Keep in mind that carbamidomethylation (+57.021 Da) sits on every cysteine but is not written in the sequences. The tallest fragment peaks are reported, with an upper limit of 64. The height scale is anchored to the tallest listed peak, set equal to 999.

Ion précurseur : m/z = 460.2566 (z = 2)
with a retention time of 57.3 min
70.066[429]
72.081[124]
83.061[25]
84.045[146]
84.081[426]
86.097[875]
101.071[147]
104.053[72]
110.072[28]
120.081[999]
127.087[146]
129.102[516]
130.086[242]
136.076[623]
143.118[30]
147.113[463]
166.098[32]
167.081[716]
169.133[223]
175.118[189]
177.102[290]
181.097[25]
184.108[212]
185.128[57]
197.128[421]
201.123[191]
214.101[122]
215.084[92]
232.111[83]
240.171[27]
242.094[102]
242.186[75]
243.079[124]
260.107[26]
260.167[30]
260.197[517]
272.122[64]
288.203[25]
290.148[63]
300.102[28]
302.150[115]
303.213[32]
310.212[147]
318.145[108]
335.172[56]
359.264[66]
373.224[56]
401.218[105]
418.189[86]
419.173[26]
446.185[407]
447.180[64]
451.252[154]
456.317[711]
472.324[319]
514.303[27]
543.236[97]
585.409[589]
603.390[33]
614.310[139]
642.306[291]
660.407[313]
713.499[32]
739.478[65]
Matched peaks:
147.113 y1
260.197 y2
359.264 y3
456.317 y4
603.390 y5
660.407 y6
260.107 b2
129.102 y1-18
130.086 y1-17
242.186 y2-18
242.094 b2-18
243.079 b2-17
300.102 b3-17
446.185 b4-18
543.236 b5-18
642.306 b6-18
101.071 a1
232.111 a2
451.252 precursor-18^2
169.133 int(PV-28)
197.128 int(PV)
302.150 int(GFP)
310.212 int(PVI)
401.218 int(GFPV)
70.066 imm(P)
72.081 imm(V)
84.045 imm(Q-17)
84.081 imm(K-17)
86.097 imm(L/I)
104.053 imm(M)
120.081 imm(F)
Putative peptide: QMGFPVIK (firm, 99%)
Modified residues: none | Molecular formula: C43H70N10O10S | Calculated mass: 918.4997 Da | Precursor mass error: -1.2 ppm | Cleavages seen: 6 of 7 | Protein: Aminopeptidase (DPMN_188354, A0A9D4DQQ9) | Residues: 539-546 | Species: Dreissena polymorpha | Neutral mass: 918.499 Da

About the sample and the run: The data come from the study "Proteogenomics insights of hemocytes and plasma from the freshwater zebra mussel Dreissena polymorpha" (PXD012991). Organism(s): Dreissena polymorpha. Enzyme: trypsin. Acquired on Q Exactive.